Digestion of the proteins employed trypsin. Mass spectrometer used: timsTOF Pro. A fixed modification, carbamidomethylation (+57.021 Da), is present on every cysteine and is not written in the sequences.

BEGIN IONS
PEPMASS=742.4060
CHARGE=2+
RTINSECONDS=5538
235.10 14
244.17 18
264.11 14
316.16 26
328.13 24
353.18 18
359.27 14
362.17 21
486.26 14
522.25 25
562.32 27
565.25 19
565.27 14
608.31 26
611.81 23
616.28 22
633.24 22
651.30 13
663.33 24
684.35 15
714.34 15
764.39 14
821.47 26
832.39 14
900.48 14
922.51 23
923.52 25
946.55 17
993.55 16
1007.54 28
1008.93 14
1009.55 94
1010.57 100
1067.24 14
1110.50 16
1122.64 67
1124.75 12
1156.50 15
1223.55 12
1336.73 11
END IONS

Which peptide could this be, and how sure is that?
FDVLSTSVFEVLK
Estimated confidence: confident, 99%

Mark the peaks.
1009.55 is y9 | 1122.64 is y10 | 821.47 is y7 | 663.33 is b6 | 922.51 is y8 | 362.17 is b3 | 235.10 is a2 | 359.27 is y3 | 1336.73 is y12

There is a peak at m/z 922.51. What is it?
Peak at m/z 922.51, assigned y8: the last 8 residues (TSVFEVLK), charge 1+.

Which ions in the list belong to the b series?
b3 and b6.